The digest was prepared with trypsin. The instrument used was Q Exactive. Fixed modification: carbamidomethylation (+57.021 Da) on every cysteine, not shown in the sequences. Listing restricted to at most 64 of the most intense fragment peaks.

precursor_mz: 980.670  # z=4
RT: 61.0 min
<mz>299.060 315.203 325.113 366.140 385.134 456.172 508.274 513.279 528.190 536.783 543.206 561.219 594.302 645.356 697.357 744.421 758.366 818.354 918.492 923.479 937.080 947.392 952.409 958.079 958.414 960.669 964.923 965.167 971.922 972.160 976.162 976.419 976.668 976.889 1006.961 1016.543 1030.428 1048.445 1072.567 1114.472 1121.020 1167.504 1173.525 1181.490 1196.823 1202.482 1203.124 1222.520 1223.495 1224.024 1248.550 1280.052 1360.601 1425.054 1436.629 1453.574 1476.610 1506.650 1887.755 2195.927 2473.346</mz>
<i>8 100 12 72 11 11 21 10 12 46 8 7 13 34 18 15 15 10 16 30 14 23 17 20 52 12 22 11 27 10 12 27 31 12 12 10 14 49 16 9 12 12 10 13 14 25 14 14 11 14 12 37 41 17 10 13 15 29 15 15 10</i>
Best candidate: DASEASKEETPSEN(+0.98)GM(+15.99)NNGDHEVASEDGPSSVSKDPAK [50%]; else DASEASKEETPSENGM(+15.99)NN(+0.98)GDHEVASEDGPSSVSKDPAK [10%]; else DASEASKEETPSEN(+0.98)GMNNGDH(+15.99)EVASEDGPSSVSKDPAK [10%]
Fragment ions, assuming the first:
315.203,y3
958.414,y28^3 iso1
1048.445,b10
536.783,y11^2
1280.052,y25^2
645.356,y6
976.668,prec-17^4 iso1
976.419,prec-17^4
1202.482,b35^3
947.392,b9
508.274,y10^2
958.079,y28^3
918.492,y9
1072.567,y11
1476.610,b14
744.421,y7
1222.520,y24^2
1030.428,b10-18
594.302,y12^2
976.162,prec-18^4
1223.495,b23^2
456.172,b5-18
385.134,b4-18
1436.629,y28^2
818.354,b8
543.206,b6-18
561.219,b6